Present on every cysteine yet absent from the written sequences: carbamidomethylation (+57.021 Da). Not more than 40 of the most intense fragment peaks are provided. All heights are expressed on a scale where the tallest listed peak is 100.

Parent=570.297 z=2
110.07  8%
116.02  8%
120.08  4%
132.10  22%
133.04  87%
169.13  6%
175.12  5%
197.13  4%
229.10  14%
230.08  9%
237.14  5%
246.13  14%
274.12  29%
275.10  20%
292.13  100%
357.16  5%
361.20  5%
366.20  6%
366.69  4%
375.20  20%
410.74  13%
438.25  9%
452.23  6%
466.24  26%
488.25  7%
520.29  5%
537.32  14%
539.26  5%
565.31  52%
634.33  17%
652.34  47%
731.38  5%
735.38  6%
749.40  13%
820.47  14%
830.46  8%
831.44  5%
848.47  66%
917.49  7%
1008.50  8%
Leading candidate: INTHVSPVCL
Confidence in the match: 0.99
Share of listed intensity explained: 84%
Cleavage: one end was not made by the enzyme
Stretches of unproven order: I1-H4
Assigned peaks: imm H = 110.07; y1+ = 132.10; imm C(cam) = 133.04; int PV-CO = 169.13; int PV = 197.13; int HV = 237.14; y2-H2O+ = 274.12; y2+ = 292.13; int PVC = 357.16; b7-H2O++ = 366.20; b7-NH3++ = 366.69; b7++ = 375.20; a4+ = 438.25; int NTHV = 452.23; b4+ = 466.24; y4+ = 488.25; a5+ = 537.32; b5+ = 565.31; b6-H2O+ = 634.33; b6+ = 652.34; b7-H2O+ = 731.38; b7+ = 749.40; a8+ = 820.47; b8-H2O+ = 830.46; b8-NH3+ = 831.44; b8+ = 848.47; b9+ = 1008.50

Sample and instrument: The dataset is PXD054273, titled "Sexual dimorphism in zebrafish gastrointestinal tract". Material from Danio rerio was analysed. Recorded for this sample: material: gastrointestinal tract. Digestion of the proteins employed trypsin. The spectra come from Q Exactive HF, and fragmentation was by HCD.